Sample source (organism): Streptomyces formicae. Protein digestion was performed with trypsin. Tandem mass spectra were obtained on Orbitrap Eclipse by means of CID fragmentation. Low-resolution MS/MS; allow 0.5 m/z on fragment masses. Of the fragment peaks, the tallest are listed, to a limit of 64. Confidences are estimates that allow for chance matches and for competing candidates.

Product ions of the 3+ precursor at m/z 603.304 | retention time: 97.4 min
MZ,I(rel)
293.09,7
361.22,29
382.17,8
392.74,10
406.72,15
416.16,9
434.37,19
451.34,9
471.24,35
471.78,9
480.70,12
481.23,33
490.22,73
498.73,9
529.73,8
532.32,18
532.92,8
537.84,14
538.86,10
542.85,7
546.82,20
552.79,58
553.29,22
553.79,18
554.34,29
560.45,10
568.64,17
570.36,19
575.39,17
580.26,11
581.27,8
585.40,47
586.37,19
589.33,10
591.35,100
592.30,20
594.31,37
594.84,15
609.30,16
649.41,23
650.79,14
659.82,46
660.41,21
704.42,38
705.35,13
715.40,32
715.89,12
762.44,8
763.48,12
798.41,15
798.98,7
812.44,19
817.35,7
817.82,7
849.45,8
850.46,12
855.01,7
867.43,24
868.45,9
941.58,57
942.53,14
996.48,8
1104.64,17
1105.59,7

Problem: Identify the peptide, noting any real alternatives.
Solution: [TMTpro]-ASWYEYITEWR (0.99)

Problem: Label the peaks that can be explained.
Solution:
361.22 y2
490.22 y3
591.35 y4
704.42 y5
867.43 y6
434.37 y6++
996.48 y7
498.73 y7++
580.26 y8++
649.41 b3
812.44 b4
941.58 b5
471.24 b5++
1104.64 b6
552.79 b6++
609.30 b7++
659.82 b8++
817.35 b10++
850.46 y6-NH3
715.40 b9-H2O++
592.30 y4 isotope
705.35 y5 isotope
868.45 y6 isotope
942.53 b5 isotope
1105.59 b6 isotope

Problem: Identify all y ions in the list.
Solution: y2, y3, y4, y5, y6, y7 and y8.

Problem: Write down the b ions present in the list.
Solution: b3, b4, b5, b6, b7, b8 and b10.